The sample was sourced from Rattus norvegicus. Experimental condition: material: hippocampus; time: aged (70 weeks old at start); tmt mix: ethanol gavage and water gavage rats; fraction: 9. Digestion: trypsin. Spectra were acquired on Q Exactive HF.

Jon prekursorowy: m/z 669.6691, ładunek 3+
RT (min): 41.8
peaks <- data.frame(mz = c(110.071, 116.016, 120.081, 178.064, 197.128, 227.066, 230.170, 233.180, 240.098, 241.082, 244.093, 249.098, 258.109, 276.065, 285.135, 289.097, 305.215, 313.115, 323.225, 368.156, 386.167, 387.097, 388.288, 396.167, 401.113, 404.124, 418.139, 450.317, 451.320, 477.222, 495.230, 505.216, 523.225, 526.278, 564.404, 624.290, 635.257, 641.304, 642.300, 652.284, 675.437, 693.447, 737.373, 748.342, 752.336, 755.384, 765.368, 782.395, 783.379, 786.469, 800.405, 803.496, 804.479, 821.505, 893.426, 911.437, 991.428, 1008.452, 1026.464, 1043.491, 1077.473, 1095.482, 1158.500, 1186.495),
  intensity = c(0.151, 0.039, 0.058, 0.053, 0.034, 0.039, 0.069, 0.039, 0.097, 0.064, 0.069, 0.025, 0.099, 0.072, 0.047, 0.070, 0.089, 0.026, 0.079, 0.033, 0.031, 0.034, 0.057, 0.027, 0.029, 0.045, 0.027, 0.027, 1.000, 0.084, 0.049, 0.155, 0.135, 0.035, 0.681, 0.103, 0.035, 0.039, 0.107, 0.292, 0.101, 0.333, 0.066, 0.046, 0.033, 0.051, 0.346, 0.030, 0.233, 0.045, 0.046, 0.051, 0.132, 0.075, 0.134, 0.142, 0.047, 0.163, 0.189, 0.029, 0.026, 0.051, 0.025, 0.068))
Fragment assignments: 451.320 -> y1, 564.404 -> y2, 693.447 -> y3, 821.505 -> y4, 258.109 -> b2, 386.167 -> b3, 523.225 -> b4, 783.379 -> b6, 911.437 -> b7, 1026.464 -> b8, 1186.495 -> b9, 675.437 -> y3-H2O, 803.496 -> y4-H2O, 804.479 -> y4-NH3, 240.098 -> b2-H2O, 241.082 -> b2-NH3, 368.156 -> b3-H2O, 505.216 -> b4-H2O, 652.284 -> b5-H2O, 765.368 -> b6-H2O, 893.426 -> b7-H2O, 1008.452 -> b8-H2O, 495.230 -> a4, 755.384 -> a6, 1158.500 -> a9, 244.093 -> internal-QD, 276.065 -> internal-DC[Carbamidomethyl], 285.135 -> internal-HF, 289.097 -> internal-C[Carbamidomethyl]Q, 404.124 -> internal-QDC[Carbamidomethyl], 418.139 -> internal-C[Carbamidomethyl]QE, 526.278 -> internal-QHFL, 110.071 -> imm H, 120.081 -> imm F, 305.215 -> whole tag
Potential peptides:
* EQQHFLQDC[Carbamidomethyl]QELK[TMTpro] (prob. 99%)
Precursor error: +0.1 ppm; Explained intensity: 80%; Cleavages seen: 10 of 12; Source protein: Spectrin beta chain, non-erythrocytic 2 (Sptbn2, Q9QWN8); Protein positions: 1279-1291; Protein's organism: Rattus norvegicus; Observed mass: 2005.985 Da; Order not fixed by the main ion series: E1-Q2, F5-L6